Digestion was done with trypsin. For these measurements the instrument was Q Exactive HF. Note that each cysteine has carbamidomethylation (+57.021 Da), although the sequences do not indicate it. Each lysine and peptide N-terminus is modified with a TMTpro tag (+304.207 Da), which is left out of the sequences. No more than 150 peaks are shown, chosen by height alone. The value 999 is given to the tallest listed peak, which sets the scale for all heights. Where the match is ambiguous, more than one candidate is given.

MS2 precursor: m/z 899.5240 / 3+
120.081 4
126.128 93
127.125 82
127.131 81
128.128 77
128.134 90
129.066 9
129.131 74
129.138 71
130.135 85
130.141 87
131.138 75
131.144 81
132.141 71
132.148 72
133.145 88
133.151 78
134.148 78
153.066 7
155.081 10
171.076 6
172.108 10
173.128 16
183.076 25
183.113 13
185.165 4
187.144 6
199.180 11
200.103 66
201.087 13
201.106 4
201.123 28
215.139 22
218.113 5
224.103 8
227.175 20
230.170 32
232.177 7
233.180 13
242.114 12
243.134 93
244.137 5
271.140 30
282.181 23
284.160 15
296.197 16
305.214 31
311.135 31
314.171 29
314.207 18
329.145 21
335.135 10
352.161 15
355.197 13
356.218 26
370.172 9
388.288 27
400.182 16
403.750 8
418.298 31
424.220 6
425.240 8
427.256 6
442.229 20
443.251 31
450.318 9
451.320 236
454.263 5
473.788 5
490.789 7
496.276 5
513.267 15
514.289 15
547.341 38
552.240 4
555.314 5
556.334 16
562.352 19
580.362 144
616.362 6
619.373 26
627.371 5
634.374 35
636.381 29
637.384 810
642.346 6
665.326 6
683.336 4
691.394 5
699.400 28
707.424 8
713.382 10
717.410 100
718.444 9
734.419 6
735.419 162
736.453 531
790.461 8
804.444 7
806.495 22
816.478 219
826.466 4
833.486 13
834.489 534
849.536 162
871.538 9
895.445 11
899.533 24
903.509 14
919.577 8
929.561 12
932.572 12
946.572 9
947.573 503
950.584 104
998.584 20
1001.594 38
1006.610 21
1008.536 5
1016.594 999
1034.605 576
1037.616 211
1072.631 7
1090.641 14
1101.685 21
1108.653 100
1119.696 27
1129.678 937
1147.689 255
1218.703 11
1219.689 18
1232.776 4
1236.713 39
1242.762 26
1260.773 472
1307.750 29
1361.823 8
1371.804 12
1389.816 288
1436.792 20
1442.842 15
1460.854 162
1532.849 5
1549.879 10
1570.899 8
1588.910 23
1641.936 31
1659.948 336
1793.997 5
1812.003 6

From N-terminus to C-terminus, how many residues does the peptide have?
Length: 20 residues.

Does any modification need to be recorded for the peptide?
No.

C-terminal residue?
Residue: lysine (K).

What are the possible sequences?
LESTVLSILEAQASTLVGEK
P(correct): 99%
Alternative assignments: none found

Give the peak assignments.
451.32 y(1) | 580.36 y(2) | 637.38 y(3) | 736.45 y(4) | 849.54 y(5) | 950.58 y(6) | 1037.62 y(7) | 1108.65 y(8) | 1236.71 y(9) | 1307.75 y(10) | 1436.79 y(11) | 1549.88 y(12) | 418.30 b(1) | 547.34 b(2) | 634.37 b(3) | 735.42 b(4) | 834.49 b(5) | 947.57 b(6) | 1034.61 b(7) | 1147.69 b(8) | 1260.77 b(9) | 1389.82 b(10) | 1460.85 b(11) | 1588.91 b(12) | 1659.95 b(13) | 562.35 y(2)-H2O | 619.37 y(3)-H2O | 718.44 y(4)-H2O | 932.57 y(6)-H2O | 1090.64 y(8)-H2O | 1218.70 y(9)-H2O | 1219.69 y(9)-NH3 | 1532.85 y(12)-NH3 | 616.36 b(3)-H2O | 717.41 b(4)-H2O | 816.48 b(5)-H2O | 929.56 b(6)-H2O | 1016.59 b(7)-H2O | 1129.68 b(8)-H2O | 1242.76 b(9)-H2O | 1371.80 b(10)-H2O | 1442.84 b(11)-H2O | 1570.90 b(12)-H2O | 1641.94 b(13)-H2O | 707.42 a(4) | 806.50 a(5) | 919.58 a(6) | 1006.61 a(7) | 1119.70 a(8) | 1232.78 a(9) | 1361.82 a(10) | 172.11 internal AQ-CO | 173.13 internal TV-CO | 183.08 internal EA-H2O | 183.11 internal TV-H2O | 187.14 internal TL-CO | 199.18 internal IL-CO | 200.10 internal AQ | 201.09 internal EA | 201.12 internal TV | 215.14 internal TL | 227.18 internal IL | 243.13 internal LE | 271.14 internal AQA | 296.20 internal TVL-H2O | 311.14 internal EAQ-H2O | 314.17 internal LEA | 314.21 internal TVL | 329.15 internal EAQ | 356.22 internal ILE | 400.18 internal EAQA | 427.26 internal ILEA | 442.23 internal LEAQ | 443.25 internal SILE | 305.21 tag ion | 126.13 tag reporter | 127.13 tag reporter | 127.13 tag reporter | 128.13 tag reporter | 128.13 tag reporter | 129.13 tag reporter | 129.14 tag reporter | 130.14 tag reporter | 130.14 tag reporter | 131.14 tag reporter | 131.14 tag reporter | 132.14 tag reporter | 132.15 tag reporter | 133.15 tag reporter | 133.15 tag reporter | 134.15 tag reporter | 201.11 internal AQ 13C | 244.14 internal LE 13C

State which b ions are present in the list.
b1, b2, b3, b4, b5, b6, b7, b8, b9, b10, b11, b12 and b13.

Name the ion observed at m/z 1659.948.
m/z 1659.948 represents b(13), namely the first 13 residues (LESTVLSILEAQA), charge 1+.